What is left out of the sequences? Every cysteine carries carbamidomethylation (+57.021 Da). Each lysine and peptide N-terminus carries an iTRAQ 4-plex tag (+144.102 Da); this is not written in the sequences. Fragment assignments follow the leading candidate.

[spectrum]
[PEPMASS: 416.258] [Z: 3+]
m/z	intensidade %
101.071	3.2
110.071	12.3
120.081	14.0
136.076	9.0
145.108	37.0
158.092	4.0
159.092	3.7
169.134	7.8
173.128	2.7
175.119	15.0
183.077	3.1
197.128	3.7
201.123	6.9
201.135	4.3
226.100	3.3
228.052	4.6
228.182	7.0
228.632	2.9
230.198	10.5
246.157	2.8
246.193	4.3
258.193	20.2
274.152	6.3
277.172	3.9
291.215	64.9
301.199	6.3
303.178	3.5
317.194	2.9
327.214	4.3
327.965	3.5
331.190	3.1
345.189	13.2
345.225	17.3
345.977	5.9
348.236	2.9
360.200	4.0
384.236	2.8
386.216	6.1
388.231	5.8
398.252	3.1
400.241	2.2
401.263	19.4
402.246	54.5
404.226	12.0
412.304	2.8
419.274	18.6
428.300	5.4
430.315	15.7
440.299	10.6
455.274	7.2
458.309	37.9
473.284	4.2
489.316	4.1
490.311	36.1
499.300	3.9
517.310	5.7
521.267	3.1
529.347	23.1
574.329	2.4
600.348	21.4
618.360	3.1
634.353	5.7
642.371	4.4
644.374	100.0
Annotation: y1 = 291.215; y2 = 419.274; y3 = 490.311; b1 = 258.193; b2 = 345.225; b3 = 458.309; b4 = 529.347; b5 = 644.374; y2-H2O = 401.263; y2-NH3 = 402.246; y3-NH3 = 473.284; b2-H2O = 327.214; b3-H2O = 440.299; a1 = 230.198; a3 = 430.315; int. SL-CO = 173.128; int. SL = 201.123; Imm-Q = 101.071; tag ion = 145.108
Peptide call: ISLADIAQK
Chance of being right: 99%
Modified residues: only the fixed ones
Formula: C50[13C]6H99N13[15N]2O16
Theoretical neutral mass: 1245.7536 Da
Share of listed intensity explained: 65%
Bonds covered: 8 of 8
Protein: 26S proteasome non-ATPase regulatory subunit 3 (Psmd3, P14685)
Location: 413-421
Taxon: Mus musculus
Order taken from the database: none

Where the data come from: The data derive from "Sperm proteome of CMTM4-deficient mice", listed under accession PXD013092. Sample species: Mus musculus. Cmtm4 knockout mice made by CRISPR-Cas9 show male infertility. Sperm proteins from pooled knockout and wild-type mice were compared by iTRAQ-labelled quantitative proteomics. Recorded for this sample: material: sperm; itraq mix: Cmtm4 knockout and wild type. For digestion, trypsin was used. The instrument in this experiment was Q Exactive.